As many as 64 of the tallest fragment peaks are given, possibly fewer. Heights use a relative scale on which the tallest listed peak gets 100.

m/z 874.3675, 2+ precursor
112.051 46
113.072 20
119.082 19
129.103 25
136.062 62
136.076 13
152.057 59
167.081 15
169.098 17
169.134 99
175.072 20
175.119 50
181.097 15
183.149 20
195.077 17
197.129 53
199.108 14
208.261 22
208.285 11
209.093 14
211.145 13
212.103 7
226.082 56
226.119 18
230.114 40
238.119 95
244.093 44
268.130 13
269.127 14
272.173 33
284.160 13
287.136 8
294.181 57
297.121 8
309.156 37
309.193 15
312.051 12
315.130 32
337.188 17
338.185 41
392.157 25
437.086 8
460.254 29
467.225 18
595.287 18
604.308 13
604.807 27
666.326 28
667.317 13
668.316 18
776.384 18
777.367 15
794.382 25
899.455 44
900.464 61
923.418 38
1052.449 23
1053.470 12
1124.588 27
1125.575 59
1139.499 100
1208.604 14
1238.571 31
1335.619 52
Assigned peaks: 175.119 -> y1, 338.185 -> y2, 467.225 -> y3, 595.287 -> y4, 666.326 -> y5, 794.382 -> y6, 923.418 -> y7, 1139.499 -> y9, 1238.571 -> y10, 1335.619 -> y11, 668.316 -> y11++, 175.072 -> b2, 776.384 -> y6-H2O, 777.367 -> y6-NH3, 244.093 -> b3-H3PO4, 315.130 -> b4-H3PO4, 284.160 -> PVS internal, 136.076 -> Imm-Y
Potential peptides:
* SSS[Phospho]APVSEEQAQEYR (confidence 0.75)
* SS[Phospho]SAPVSEEQAQEYR (confidence 0.10)
* S[Phospho]SSAPVSEEQAQEYR (confidence 0.05)
Protein: UDENN FLCN/SMCR8-type domain-containing protein (NCU02259, Q7S5A5)
Position in protein: 107-121
Protein's organism: Neurospora crassa
Neutral mass: 1746.720 Da

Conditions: The sample material stems from Neurospora crassa. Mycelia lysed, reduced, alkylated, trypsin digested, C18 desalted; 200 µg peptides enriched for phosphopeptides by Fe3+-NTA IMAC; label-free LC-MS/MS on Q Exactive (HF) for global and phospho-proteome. The protease used was trypsin.